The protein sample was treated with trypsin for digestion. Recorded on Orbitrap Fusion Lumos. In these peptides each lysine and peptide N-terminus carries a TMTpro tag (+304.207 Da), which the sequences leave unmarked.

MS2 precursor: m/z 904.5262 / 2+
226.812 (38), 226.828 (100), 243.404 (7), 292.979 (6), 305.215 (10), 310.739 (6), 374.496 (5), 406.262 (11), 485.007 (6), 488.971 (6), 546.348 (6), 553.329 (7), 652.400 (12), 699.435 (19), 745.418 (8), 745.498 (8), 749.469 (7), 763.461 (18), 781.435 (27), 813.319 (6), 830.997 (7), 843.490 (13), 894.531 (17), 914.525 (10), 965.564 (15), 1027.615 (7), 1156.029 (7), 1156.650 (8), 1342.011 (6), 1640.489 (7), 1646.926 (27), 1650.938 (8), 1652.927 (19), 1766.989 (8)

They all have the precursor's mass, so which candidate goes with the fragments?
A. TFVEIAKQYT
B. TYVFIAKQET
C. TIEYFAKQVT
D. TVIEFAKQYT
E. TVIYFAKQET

A.

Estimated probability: 0.99
What each peak is:
mz,ion
781.44,b4
699.44,b7++
763.46,b8++
894.53,b5
965.56,b6
843.49,y4
652.40,b3
406.26,b1
914.53,y5
305.22,tag ion
1156.65,y7
1027.62,y6
553.33,b2